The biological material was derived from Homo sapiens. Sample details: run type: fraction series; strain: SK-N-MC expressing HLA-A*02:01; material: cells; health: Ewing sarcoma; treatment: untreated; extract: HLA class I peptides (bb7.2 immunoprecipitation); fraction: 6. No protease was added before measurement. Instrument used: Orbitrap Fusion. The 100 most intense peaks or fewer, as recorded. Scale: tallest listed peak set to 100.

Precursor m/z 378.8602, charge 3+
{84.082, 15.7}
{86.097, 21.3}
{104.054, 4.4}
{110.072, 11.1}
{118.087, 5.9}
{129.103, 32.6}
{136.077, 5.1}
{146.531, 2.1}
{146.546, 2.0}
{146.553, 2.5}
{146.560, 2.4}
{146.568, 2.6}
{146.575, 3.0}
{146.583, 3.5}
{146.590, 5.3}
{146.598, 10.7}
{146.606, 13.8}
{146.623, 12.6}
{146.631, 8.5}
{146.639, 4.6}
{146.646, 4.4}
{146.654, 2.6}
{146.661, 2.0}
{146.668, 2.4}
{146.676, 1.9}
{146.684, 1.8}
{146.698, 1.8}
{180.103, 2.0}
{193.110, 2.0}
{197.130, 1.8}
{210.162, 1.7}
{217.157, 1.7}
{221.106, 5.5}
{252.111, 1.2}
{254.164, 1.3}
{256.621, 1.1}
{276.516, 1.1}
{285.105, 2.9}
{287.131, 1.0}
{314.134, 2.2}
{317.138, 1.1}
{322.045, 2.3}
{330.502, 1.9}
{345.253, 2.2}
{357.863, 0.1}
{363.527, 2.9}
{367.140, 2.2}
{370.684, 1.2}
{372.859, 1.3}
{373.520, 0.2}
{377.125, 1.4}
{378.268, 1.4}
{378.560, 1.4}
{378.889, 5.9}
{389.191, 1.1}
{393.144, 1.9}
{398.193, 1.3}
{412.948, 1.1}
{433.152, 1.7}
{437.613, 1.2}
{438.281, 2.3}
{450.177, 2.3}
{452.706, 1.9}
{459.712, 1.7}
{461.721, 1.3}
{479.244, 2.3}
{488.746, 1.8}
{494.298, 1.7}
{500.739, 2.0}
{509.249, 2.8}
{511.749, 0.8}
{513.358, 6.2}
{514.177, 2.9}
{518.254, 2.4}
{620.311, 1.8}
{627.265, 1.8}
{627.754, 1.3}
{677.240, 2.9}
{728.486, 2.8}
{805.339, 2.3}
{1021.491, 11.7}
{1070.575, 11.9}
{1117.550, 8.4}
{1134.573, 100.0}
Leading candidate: LM[Oxidation]HNDYKVV - 99%
Formula: C50H79N13O15S; Theoretical neutral mass: 1133.5539 Da; Precursor error: +4.3 ppm; Bonds covered: 7 of 8; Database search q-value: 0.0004; Neutral mass: 1133.559 Da
Peak assignments: imm. K-NH3 (84.08), imm. L/I (86.10), imm. M (104.05), imm. H (110.07), y(1) (118.09), imm. Y (136.08), b(2)-CH4SO (197.13), y(2) (217.16), b(4)(2+) (256.62), b(5)(2+) (314.13), y(3) (345.25), parent-H2O(3+) (372.86), b(3) (398.19), b(7)(2+) (459.71), b(8)-NH3(2+) (500.74), b(8)(2+) (509.25), b(5) (627.27), y(8) (1021.49), parent (1134.57)